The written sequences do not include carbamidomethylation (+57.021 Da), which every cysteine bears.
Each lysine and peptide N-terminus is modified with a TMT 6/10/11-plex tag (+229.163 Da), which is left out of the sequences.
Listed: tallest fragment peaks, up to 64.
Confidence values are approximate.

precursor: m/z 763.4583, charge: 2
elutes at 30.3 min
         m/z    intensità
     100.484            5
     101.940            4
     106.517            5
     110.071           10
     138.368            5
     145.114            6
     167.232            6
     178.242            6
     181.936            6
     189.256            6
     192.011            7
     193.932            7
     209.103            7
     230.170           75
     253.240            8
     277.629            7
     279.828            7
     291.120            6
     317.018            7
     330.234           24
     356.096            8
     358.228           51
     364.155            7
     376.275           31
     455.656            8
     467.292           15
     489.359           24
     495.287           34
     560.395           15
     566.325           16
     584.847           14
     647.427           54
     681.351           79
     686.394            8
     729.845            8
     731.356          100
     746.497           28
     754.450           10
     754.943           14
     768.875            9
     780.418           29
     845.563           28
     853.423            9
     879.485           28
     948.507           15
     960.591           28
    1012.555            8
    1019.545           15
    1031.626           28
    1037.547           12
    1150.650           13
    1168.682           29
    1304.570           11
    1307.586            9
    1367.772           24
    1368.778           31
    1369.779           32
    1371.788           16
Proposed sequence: QHADVVSAIK 99%
Modified residues: only the fixed ones
Elemental formula: C62[13C]8H118N16[15N]2O19
Cleavages seen: 9 of 9
Protein: Na(+)/H(+) exchange regulatory cofactor NHE-RF (SLC9A3R1, A0ABI8AF27)
Position in protein: 218-227
Species: Felis catus
Observed mass: 1524.902 Da
Ions assigned:
m/z 681.351: b4
m/z 230.170: tag ion
m/z 647.427: y4
m/z 358.228: b1
m/z 495.287: b2
m/z 376.275: y1
m/z 780.418: b5
m/z 1168.682: y9
m/z 1031.626: y8
m/z 879.485: b6
m/z 960.591: y7
m/z 746.497: y5
m/z 845.563: y6
m/z 489.359: y2
m/z 330.234: a1
m/z 566.325: b3
m/z 467.292: a2
m/z 560.395: y3
m/z 1019.545: b8-H2O
m/z 948.507: b7-H2O
m/z 754.943: p-NH3++
m/z 584.847: y9++
m/z 1037.547: b8
m/z 754.450: p-H2O++
m/z 110.071: imm. H
m/z 209.103: int(HA)

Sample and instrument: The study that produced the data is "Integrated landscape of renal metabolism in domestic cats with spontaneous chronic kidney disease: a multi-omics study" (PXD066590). Source organism: Felis catus. Experimental condition: material: kidney medulla. The enzyme used for digestion was trypsin. Run on Orbitrap Fusion Lumos.